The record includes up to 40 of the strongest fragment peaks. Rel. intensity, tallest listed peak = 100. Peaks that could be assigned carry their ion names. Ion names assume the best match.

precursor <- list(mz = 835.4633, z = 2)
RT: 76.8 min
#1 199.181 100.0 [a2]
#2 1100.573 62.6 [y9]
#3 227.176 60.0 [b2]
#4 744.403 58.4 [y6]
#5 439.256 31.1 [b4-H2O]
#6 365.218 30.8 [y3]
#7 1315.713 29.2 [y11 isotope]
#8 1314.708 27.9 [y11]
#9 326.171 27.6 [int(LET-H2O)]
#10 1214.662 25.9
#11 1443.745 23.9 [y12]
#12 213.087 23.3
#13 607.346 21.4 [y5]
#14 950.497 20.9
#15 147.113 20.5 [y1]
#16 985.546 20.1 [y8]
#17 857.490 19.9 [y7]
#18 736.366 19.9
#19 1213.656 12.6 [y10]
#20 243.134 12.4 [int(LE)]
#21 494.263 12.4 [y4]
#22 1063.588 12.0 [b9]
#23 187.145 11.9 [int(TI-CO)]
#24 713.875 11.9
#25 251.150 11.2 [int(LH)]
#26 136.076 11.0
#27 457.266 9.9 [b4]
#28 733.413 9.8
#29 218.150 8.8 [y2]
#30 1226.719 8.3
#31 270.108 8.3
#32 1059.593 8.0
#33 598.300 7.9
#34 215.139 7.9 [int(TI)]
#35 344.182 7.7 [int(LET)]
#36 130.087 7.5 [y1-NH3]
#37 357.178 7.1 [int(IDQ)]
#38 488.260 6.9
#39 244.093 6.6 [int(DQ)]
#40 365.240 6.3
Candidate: LLETIDQLHLEFAK
Certainty: 0.99
Modifications: none
Monoisotopic mass: 1668.9087 Da
Mass error: +2.0 ppm
Bond coverage: 12 of 13
Protein match: Alpha-actinin-2 (Actn2, Q9JI91)
Measured neutral mass: 1668.912 Da
Residues the ladder does not order: none

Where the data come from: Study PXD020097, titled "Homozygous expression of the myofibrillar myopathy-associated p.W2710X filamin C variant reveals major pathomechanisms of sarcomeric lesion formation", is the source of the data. The specimen is from Mus musculus. Sample conditions: material: soleus muscle fiber sarcoplasm, laser-microdissected; extract: tryptic digest. Digested with trypsin. Instrument used: Q Exactive.